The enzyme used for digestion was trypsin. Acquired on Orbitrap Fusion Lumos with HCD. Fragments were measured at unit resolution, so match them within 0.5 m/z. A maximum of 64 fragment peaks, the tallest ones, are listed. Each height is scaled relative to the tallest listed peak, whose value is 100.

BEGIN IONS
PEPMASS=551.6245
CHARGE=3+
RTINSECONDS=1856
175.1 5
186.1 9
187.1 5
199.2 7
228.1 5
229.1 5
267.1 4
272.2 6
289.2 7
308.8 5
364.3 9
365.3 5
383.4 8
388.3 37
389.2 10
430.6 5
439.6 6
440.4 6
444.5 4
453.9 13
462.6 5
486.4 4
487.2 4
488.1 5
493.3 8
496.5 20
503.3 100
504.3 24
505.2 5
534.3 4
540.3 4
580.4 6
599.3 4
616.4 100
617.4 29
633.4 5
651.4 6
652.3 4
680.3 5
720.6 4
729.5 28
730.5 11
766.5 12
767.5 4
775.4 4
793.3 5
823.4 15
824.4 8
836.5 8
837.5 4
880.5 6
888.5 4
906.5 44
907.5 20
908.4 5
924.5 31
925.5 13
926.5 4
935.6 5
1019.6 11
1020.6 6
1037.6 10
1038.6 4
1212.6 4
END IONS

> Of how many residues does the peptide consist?
15 amino acid residues.

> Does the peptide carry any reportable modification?
Nope.

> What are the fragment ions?
175.1: y1+, 289.2: y2+, 388.3: y3+, 503.3: y4+, 616.4: y5+, 308.8: y5++, 729.5: y6+, 444.5: y8++, 364.3: b3+, 493.3: b4+, 580.4: b5+, 651.4: b6+, 766.5: b7+, 823.4: b8+, 924.5: b9+, 1037.6: b10+, 272.2: y2-NH3+, 599.3: y5-NH3+, 906.5: b9-H2O+, 453.9: b9-H2O++, 1019.6: b10-H2O+, 199.2: a2+, 389.2: y3+ isotope, 504.3: y4+ isotope, 617.4: y5+ isotope, 730.5: y6+ isotope, 767.5: b7+ isotope, 824.4: b8+ isotope, 907.5: b9-H2O+ isotope, 925.5: b9+ isotope, 1020.6: b10-H2O+ isotope, 1038.6: b10+ isotope

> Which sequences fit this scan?
LLHESADGTLLDVNR
Chance of being right: 99%

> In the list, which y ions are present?
y1, y2, y3, y4, y5, y6 and y8.